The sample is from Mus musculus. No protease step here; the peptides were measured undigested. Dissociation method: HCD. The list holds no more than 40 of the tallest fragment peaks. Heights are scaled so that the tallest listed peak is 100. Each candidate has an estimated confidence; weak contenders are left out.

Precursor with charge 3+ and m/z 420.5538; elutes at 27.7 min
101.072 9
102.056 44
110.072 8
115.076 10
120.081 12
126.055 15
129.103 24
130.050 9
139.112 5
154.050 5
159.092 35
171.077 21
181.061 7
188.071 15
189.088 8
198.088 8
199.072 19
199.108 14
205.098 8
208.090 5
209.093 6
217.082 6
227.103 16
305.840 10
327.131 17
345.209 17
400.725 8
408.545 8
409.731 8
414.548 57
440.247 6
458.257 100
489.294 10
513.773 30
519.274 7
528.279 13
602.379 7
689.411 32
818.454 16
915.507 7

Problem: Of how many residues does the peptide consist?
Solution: Residue count: 10.

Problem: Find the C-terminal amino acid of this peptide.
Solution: The residue is tryptophan (W).

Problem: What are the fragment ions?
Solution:
ion	m/z
a1	101.072
imm(E)	102.056
imm(W)	159.092
internal SE-CO	189.088
b2-H2O	198.088
b2-NH3	199.072
internal EP-CO	199.108
y1	205.098
internal EP-H2O	209.093
internal SE	217.082
internal EP	227.103
y7 3+	305.840
b3-H2O	327.131
y5 2+	345.209
y6-H2O 2+	400.725
y6 2+	409.731
prec-H2O 3+	414.548
y7 2+	458.257
y3	489.294
y8-H2O 2+	513.773
b9-H2O 2+	519.274
b9 2+	528.279
y4	602.379
y5	689.411
y6	818.454
y7	915.507

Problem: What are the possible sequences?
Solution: QSEPESIRKW (near certain, 99%)